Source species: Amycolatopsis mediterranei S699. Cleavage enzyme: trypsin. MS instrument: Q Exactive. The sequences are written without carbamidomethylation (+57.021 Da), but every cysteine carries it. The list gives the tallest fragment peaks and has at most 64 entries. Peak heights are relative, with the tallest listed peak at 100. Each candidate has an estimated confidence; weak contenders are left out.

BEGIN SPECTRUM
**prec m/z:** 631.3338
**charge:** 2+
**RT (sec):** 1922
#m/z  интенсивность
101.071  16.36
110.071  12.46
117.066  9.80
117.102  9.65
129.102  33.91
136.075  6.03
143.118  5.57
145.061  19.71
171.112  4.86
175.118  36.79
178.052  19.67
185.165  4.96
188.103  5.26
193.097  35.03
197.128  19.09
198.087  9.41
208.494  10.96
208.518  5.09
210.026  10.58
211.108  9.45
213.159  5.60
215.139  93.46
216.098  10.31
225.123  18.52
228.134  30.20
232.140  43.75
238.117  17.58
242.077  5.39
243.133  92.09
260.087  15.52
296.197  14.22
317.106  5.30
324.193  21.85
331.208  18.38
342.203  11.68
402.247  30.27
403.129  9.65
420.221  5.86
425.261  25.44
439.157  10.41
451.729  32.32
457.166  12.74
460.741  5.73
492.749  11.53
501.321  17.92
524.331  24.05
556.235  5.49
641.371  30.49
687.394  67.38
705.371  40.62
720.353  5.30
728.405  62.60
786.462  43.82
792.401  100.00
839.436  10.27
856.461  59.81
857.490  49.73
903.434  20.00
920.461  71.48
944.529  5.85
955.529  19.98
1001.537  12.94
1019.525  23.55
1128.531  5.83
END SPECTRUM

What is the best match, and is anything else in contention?
ELVQSGM[Oxidation]VAVGR (confidence 0.99)

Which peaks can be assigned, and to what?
{"y1 +R": 175.12, "y2 +G": 232.14, "y3 +V": 331.21, "y4 +A": 402.25, "y5 +V": 501.32, "y7 +GM[Oxidation]": 705.37, "y8 +S": 792.40, "y9 +Q": 920.46, "y9^2+": 460.74, "y10 +V": 1019.53, "b2 +EL": 243.13, "b3 +V": 342.20, "y7-64": 641.37, "y8-64": 728.41, "y9-64": 856.46, "y9-17": 903.43, "y9-18^2+": 451.73, "y10-64": 955.53, "b2-18": 225.12, "b3-18": 324.19, "a2": 215.14, "int. SG-28": 117.07, "int. VA-28": 143.12, "int. SG": 145.06, "int. VA": 171.11, "int. LV-28": 185.17, "int. QS-28": 188.10, "int. QS-18": 198.09, "int. LV": 213.16, "int. QS": 216.10, "int. VQ": 228.13, "imm. Q": 101.07}

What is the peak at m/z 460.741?
m/z 460.741, ion y9^2+, the last 9 residues (QSGMVAVGR), charge 2+.

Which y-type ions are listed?
y1, y2, y3, y4, y5, y7, y8, y9 and y10.

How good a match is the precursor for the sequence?
Since the calculated m/z is 631.3321, the error works out to +2.7 ppm.